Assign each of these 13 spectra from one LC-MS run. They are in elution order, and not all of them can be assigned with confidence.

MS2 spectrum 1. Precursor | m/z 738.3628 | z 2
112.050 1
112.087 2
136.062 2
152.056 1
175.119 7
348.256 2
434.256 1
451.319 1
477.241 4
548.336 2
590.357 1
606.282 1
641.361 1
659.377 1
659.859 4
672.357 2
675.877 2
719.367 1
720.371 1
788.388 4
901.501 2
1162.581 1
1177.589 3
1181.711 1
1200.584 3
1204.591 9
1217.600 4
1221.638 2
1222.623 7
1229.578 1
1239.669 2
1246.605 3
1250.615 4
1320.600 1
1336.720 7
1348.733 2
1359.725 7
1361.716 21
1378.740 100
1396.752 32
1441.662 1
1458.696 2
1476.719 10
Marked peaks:
imm. R-NH3: 112.087
y1: 175.119
b1: 434.256
y4: 477.241
b2: 590.357
y5: 606.282
b3-H3PO4: 659.377
y6: 719.367
y7-H3PO4: 788.388
b5-H3PO4: 901.501
Assignment: [+304.2071]-ERS[+79.9663]LESSQR (confidence 90%)
Modified residues: a TMTpro tag on the N-terminus and phosphorylation on S3
Backbone bonds with an ion: 6 of 8
Measured neutral mass: 1474.711 Da

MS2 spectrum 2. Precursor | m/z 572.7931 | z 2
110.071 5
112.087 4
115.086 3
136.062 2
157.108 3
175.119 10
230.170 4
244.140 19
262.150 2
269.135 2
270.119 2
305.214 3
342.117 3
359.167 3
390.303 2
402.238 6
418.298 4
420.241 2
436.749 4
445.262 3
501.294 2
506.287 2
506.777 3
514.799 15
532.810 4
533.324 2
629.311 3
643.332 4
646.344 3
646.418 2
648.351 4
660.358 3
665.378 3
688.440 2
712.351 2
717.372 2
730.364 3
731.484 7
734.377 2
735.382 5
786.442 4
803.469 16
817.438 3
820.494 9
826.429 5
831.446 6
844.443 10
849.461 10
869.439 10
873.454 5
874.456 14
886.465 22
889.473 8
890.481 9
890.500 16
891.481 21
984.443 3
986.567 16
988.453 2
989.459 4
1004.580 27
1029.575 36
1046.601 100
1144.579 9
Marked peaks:
imm. R-NH3: 112.087
y1-H2O: 157.108
y1: 175.119
y2-H3PO4: 244.140
tag ion: 305.214
y2: 342.117
y3-H3PO4: 359.167
a1: 390.303
b5++: 402.238
b1: 418.298
b6-H3PO4++: 436.749
y6-H3PO4: 629.311
b4: 688.440
b5-NH3: 786.442
b5: 803.469
precursor: 1144.579
Assignment: [+304.2071]-LGGRDS[+79.9663]R (confidence 90%)
Modified residues: a TMTpro tag on the N-terminus and phosphorylation on S6
Backbone bonds with an ion: 4 of 6
Measured neutral mass: 1143.572 Da

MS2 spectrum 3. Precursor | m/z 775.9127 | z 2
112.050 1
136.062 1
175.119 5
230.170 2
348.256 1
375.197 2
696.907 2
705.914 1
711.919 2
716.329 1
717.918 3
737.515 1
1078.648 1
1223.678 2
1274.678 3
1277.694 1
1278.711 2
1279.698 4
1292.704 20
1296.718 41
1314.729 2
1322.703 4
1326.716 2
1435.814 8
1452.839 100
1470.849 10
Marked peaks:
y1: 175.119
y3: 375.197
y7-H3PO4: 716.329
b1: 737.515
b5-H3PO4: 1078.648
b7-H3PO4: 1278.711
Assignment: [+304.2071]-K[+304.2071]NSAS[+79.9663]AER (confidence 55%); else [+304.2071]-K[+304.2071]NS[+79.9663]ASAER (confidence 35%)
Measured neutral mass: 1549.811 Da

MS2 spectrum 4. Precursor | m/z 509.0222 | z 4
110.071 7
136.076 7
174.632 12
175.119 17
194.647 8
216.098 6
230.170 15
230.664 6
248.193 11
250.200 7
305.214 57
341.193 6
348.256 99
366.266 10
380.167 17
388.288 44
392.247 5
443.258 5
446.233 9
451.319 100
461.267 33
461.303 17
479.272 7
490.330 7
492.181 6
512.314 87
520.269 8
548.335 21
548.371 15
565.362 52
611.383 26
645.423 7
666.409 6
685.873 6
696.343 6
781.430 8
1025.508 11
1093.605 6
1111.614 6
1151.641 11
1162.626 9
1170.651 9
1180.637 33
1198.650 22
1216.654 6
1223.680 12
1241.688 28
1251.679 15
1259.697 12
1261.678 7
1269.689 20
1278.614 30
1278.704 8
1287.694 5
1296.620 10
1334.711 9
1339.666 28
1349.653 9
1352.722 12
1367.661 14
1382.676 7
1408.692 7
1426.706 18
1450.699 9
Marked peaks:
tag ion: 305.214
RPS internal: 341.193
b1: 392.247
y1: 451.319
b2-H3PO4: 461.267
y2-NH3: 548.335
y2: 565.362
y3: 666.409
b11-H3PO4++: 685.873
b6: 1025.508
b8-H3PO4: 1111.614
b9-H3PO4: 1198.650
y9-NH3: 1261.678
b10-H3PO4: 1269.689
b9-H2O: 1278.614
y9: 1278.704
b9: 1296.620
a10: 1339.666
b10-H2O: 1349.653
b10: 1367.661
b11-H2O: 1450.699
Assignment: [+304.2071]-SS[+79.9663]PVNRPSSATNK[+304.2071] (confidence 95%)
Modified residues: a TMTpro tag on the N-terminus, phosphorylation on S2 and a TMTpro tag on K13
Backbone bonds with an ion: 7 of 12
Measured neutral mass: 2032.060 Da

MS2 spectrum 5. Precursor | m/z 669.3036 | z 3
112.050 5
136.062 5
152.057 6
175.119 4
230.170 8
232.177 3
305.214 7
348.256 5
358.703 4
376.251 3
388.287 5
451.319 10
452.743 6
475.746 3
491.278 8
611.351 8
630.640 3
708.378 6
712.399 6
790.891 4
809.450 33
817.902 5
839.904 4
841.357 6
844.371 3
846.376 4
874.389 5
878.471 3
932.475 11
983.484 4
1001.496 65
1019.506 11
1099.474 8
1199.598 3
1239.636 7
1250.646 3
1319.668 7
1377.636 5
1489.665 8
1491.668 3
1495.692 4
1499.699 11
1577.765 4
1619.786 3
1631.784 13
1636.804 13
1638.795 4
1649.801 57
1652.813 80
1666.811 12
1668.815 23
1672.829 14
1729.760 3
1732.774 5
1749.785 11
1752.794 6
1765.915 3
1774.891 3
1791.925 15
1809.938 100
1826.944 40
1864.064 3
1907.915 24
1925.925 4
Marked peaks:
tag ion: 305.214
a1: 348.256
b4-H3PO4++: 358.703
b1: 376.251
y1: 451.319
b2: 491.278
y2: 611.351
y3: 712.399
y4: 809.450
y5-H3PO4: 878.471
b6-H3PO4: 932.475
b7-H3PO4: 1099.474
y8-H3PO4: 1250.646
Assignment: [+304.2071]-ADS[+79.9663]RSES[+79.9663]PTC[+57.0215]K[+304.2071] (confidence 85%)
Modified residues: a TMTpro tag on the N-terminus, phosphorylation on S3, phosphorylation on S7, carbamidomethylation on C10 and a TMTpro tag on K11
Backbone bonds with an ion: 6 of 10
Measured neutral mass: 2004.889 Da

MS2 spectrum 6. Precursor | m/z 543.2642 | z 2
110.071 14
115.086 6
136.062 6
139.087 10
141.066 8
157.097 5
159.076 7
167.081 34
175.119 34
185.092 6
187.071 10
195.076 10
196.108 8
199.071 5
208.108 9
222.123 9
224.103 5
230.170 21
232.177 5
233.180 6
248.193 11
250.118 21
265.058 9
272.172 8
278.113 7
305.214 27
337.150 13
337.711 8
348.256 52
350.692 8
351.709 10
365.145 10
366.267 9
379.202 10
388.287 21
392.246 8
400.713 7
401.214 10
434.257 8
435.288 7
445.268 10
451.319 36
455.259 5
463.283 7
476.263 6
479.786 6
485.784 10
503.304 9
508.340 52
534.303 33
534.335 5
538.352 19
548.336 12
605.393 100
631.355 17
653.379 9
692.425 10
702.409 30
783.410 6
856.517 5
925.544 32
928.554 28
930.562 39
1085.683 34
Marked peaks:
b2-H3PO4: 199.071
tag ion: 305.214
y4-H2O++: 337.711
y1: 451.319
y2: 508.340
y3: 605.393
y4: 692.425
Assignment: [+42.0106]-SS[+79.9663]PSPGK[+304.2071] (confidence 70%); else [+42.0106]-SSPS[+79.9663]PGK[+304.2071] (confidence 15%); else [+42.0106]-S[+79.9663]SPSPGK[+304.2071] (confidence 10%)
Measured neutral mass: 1084.514 Da

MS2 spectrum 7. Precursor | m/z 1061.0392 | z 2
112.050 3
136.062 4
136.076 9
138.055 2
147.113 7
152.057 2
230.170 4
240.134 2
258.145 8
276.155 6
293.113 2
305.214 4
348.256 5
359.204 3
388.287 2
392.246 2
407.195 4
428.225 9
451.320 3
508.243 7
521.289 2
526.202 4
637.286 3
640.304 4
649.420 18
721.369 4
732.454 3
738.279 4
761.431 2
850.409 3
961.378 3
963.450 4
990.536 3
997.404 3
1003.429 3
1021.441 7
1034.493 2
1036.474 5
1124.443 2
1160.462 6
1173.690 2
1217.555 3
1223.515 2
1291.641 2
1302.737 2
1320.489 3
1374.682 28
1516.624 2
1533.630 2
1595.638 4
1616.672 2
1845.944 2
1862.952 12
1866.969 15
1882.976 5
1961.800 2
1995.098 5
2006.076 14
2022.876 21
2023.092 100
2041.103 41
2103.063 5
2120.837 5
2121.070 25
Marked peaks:
tag ion: 305.214
b1: 392.246
y1: 451.320
b2: 521.289
y3: 649.420
b4: 721.369
y4-H3PO4: 732.454
b5: 850.409
b7: 1036.474
y8-H3PO4: 1173.690
b9: 1291.641
y9-H3PO4: 1302.737
b10-H3PO4: 1374.682
precursor: 2121.070
Assignment: [+304.2071]-SEAEEGEVRT[+79.9663]PTK[+304.2071] (confidence 99%)
Modified residues: a TMTpro tag on the N-terminus, phosphorylation on T10 and a TMTpro tag on K13
Backbone bonds with an ion: 8 of 12
Measured neutral mass: 2120.064 Da

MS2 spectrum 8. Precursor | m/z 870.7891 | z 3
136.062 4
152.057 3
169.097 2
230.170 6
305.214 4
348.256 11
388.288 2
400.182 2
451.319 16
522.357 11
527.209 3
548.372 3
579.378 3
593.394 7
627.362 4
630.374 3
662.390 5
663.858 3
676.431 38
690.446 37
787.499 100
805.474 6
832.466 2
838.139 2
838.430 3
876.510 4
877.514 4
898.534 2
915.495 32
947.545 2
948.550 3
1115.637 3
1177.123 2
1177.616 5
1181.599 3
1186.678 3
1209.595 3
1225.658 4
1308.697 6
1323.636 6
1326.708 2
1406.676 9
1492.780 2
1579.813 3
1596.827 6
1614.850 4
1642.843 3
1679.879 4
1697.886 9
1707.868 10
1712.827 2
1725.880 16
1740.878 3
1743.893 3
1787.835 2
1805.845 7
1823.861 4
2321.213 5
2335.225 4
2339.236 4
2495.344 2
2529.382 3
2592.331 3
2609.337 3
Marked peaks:
PA internal: 169.097
tag ion: 305.214
NTPS internal: 400.182
y1: 451.319
y2: 522.357
y3: 593.394
b3: 662.390
b10-H3PO4++: 663.858
y4: 690.446
y5: 787.499
y6-NH3: 898.534
b6-H3PO4: 915.495
a8: 1181.599
y9: 1186.678
b8: 1209.595
b9-H3PO4: 1225.658
b9: 1323.636
b10-H3PO4: 1326.708
b10-H2O: 1406.676
b14-H3PO4: 1725.880
b14-H2O: 1805.845
b14: 1823.861
Assignment: [+304.2071]-NSRPSS[+79.9663]PVNTPSSQPPAAK[+304.2071] (confidence 80%); else [+304.2071]-NSRPS[+79.9663]SPVNTPSSQPPAAK[+304.2071] (confidence 15%)
Measured neutral mass: 2609.345 Da

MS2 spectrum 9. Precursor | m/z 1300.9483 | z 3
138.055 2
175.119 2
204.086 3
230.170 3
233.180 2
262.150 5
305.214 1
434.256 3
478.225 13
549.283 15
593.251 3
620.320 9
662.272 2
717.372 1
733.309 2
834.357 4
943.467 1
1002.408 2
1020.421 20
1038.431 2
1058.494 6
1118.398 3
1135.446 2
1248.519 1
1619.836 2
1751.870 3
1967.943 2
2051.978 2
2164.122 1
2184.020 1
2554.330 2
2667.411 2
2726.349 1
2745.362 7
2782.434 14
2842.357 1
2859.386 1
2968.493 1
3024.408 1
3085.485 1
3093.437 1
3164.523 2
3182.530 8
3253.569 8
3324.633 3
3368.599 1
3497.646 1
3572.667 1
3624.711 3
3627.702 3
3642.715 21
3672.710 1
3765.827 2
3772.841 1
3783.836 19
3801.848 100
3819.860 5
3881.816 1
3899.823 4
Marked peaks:
y1: 175.119
y2: 262.150
tag ion: 305.214
b1: 434.256
y4: 478.225
b2: 549.283
y5: 593.251
b3: 620.320
y6-H3PO4: 662.272
b4: 717.372
y7-H3PO4: 733.309
y8-H3PO4: 834.357
b6: 943.467
y10-H3PO4: 1020.421
b7: 1058.494
y10: 1118.398
y11-H3PO4: 1135.446
b9: 1619.836
y14-H3PO4: 1751.870
y16-H3PO4: 1967.943
b13: 2051.978
y18-H3PO4: 2184.020
y20-H3PO4: 2745.362
Assignment: [+304.2071]-EDAPPEDK[+304.2071]ESESEAK[+304.2071]LDGETAS[+79.9663]DSESR (confidence 98%)
Modified residues: a TMTpro tag on the N-terminus, a TMTpro tag on K8, a TMTpro tag on K15 and phosphorylation on S22
Backbone bonds with an ion: 13 of 26
Measured neutral mass: 3899.823 Da

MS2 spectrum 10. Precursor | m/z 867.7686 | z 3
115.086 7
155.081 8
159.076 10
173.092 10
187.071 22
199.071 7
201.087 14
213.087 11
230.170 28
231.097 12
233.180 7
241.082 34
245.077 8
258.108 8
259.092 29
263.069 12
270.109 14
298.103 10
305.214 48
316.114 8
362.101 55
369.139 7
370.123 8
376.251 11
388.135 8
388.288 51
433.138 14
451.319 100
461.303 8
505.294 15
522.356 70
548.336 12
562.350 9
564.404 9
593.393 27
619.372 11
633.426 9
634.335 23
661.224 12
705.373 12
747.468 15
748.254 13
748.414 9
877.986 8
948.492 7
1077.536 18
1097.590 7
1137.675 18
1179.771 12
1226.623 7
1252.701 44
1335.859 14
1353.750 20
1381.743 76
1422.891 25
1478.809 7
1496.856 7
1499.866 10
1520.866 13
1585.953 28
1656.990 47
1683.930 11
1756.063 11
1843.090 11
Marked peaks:
a2: 187.071
b3-CH4SO: 298.103
tag ion: 305.214
b3: 362.101
b4-CH4SO: 369.139
b4: 433.138
y1: 451.319
y2: 564.404
y3-H3PO4: 633.426
b6: 661.224
y4-H3PO4: 747.468
b7: 748.254
y10++: 877.986
y5-H3PO4: 1179.771
y7-H3PO4: 1335.859
y8-H3PO4: 1422.891
y8: 1520.866
y9-H3PO4: 1585.953
y10-H3PO4: 1656.990
y9: 1683.930
y11-H3PO4: 1756.063
y12-H3PO4: 1843.090
Assignment: [+42.0106]-GDM[+15.9949]ANNSVAYSGVK[+304.2071]NS[+79.9663]LK[+304.2071] (confidence 99%)
Modified residues: acetylation on the N-terminus, oxidation on M3, a TMTpro tag on K14, phosphorylation on S16 and a TMTpro tag on K18
Backbone bonds with an ion: 9 of 17
Measured neutral mass: 2600.284 Da

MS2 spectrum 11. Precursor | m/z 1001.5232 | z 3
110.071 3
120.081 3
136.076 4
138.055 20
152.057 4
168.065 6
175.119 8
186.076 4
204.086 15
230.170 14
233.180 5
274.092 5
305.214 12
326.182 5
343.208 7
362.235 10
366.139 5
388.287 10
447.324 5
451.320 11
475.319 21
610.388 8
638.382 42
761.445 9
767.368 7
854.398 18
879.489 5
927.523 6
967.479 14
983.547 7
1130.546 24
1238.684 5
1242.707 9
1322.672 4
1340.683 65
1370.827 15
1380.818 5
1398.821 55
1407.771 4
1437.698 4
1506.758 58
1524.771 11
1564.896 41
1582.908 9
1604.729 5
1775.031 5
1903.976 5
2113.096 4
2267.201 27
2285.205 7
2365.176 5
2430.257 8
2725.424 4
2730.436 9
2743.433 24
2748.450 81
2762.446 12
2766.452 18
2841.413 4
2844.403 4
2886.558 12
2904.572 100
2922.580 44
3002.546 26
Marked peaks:
imm. Y: 136.076
y1: 175.119
tag ion: 305.214
y3-NH3: 326.182
y3: 343.208
b1: 362.235
a2: 447.324
b2: 475.319
a3: 610.388
b3: 638.382
PGSSK[+304.2071] internal: 761.445
y7: 767.368
y8: 854.398
b6: 879.489
y9: 967.479
y10: 1130.546
y12-H2O: 1322.672
y12: 1340.683
a8: 1370.827
b8-H2O: 1380.818
b8: 1398.821
y14-H3PO4: 1506.758
b10-H3PO4: 1564.896
y14: 1604.729
b12-H3PO4: 1775.031
y19-H3PO4: 2267.201
y19: 2365.176
y20-H3PO4: 2430.257
b21-H3PO4: 2730.436
precursor: 3002.546
Assignment: [+304.2071]-GLYPGSSK[+304.2071]PS[+79.9663]PIYISSYSSPAR (confidence 99%)
Modified residues: a TMTpro tag on the N-terminus, a TMTpro tag on K8 and phosphorylation on S10
Backbone bonds with an ion: 12 of 21
Measured neutral mass: 3001.548 Da

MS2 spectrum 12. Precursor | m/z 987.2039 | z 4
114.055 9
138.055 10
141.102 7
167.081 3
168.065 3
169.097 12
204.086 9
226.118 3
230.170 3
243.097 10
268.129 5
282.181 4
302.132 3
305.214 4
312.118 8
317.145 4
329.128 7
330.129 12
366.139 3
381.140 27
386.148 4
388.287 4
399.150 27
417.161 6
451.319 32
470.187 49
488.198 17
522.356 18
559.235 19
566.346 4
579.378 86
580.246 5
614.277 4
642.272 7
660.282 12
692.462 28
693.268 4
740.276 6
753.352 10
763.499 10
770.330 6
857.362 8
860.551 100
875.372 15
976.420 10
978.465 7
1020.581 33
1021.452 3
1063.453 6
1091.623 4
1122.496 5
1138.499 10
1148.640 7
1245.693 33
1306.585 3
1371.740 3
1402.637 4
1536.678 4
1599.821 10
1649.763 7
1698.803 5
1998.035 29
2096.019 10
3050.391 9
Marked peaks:
b1: 114.055
PA-CO internal: 141.102
PA internal: 169.097
PGA internal: 226.118
b2: 243.097
PAL internal: 282.181
a3: 302.132
tag ion: 305.214
b3-H2O: 312.118
TQS internal: 317.145
AC[+57.0215]P internal: 329.128
b3: 330.129
PGAC[+57.0215] internal: 386.148
b4-H2O: 399.150
b4: 417.161
y1: 451.319
b5-H2O: 470.187
b5: 488.198
y2: 522.356
b6: 559.235
y3: 579.378
b7-H2O: 642.272
b7: 660.282
y4: 692.462
y5: 763.499
b8-H2O: 770.330
b9-H2O: 857.362
y6: 860.551
b9: 875.372
y7: 1020.581
y8: 1091.623
y9: 1148.640
y10: 1245.693
y12-H3PO4: 1371.740
y16-H3PO4: 1599.821
y20-H3PO4: 1998.035
y20: 2096.019
Assignment: [+42.0106]-AESSAATQSPSVSSSSSGAEPSTLGGGGGS[+79.9663]PGAC[+57.0215]PALGAK[+304.2071] (confidence 70%); else [+42.0106]-AESSAATQSPS[+79.9663]VSSSSSGAEPSTLGGGGGSPGAC[+57.0215]PALGAK[+304.2071] (confidence 10%); else [+42.0106]-AESSAATQSPSVSSSSSGAEPS[+79.9663]TLGGGGGSPGAC[+57.0215]PALGAK[+304.2071] (confidence 5%); else [+42.0106]-AESSAATQSPSVS[+79.9663]SSSSGAEPSTLGGGGGSPGAC[+57.0215]PALGAK[+304.2071] (confidence 5%)
Measured neutral mass: 3944.786 Da

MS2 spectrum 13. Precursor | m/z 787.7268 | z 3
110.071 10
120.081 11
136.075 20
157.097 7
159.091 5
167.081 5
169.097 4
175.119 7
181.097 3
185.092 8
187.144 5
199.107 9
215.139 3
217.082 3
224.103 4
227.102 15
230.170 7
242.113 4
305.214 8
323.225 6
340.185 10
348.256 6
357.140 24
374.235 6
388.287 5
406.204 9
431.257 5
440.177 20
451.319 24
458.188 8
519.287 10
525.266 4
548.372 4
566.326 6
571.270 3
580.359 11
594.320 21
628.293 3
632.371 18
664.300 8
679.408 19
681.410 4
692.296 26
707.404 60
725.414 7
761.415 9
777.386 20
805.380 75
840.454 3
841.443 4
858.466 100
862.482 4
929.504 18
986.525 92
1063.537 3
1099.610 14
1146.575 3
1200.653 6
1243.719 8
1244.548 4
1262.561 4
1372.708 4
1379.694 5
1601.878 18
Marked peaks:
imm. Y: 136.075
PS-CO internal: 157.097
PS-H2O internal: 167.081
AP internal: 169.097
y1: 175.119
PS internal: 185.092
TL-CO internal: 187.144
PE-CO internal: 199.107
TL internal: 215.139
DT internal: 217.082
PSG-H2O internal: 224.103
PE internal: 227.102
PSG internal: 242.113
tag ion: 305.214
PEL internal: 340.185
PSGD internal: 357.140
y4: 406.204
b2-H3PO4: 431.257
PSGDT internal: 458.188
y5: 519.287
PSGDTL internal: 571.270
b3-H3PO4: 594.320
y6: 632.371
a3: 664.300
b3: 692.296
b4-H3PO4: 707.404
y7: 761.415
a4: 777.386
b4: 805.380
y8-H2O: 840.454
y8-NH3: 841.443
y8: 858.466
y9: 929.504
y10: 986.525
b8-H3PO4: 1063.537
y11: 1099.610
y12: 1200.653
b9-H2O: 1244.548
b9: 1262.561
y14: 1372.708
Assignment: [+304.2071]-S[+79.9663]GYIPSGDTLGAPELLSSGR (confidence 99%)
Modified residues: a TMTpro tag on the N-terminus and phosphorylation on S1
Backbone bonds with an ion: 13 of 19
Measured neutral mass: 2360.159 Da

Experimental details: The sample originates from Rattus norvegicus. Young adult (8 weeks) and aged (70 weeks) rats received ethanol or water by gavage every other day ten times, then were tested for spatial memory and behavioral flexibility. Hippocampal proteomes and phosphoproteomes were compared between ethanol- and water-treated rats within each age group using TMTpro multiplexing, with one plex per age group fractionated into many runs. Sample details: material: hippocampus; time: aged (70 weeks old at start); extract: phosphopeptide enrichment; tmt mix: ethanol gavage and water gavage rats; fraction: 11. Digestion was done with trypsin. Recorded on Q Exactive HF.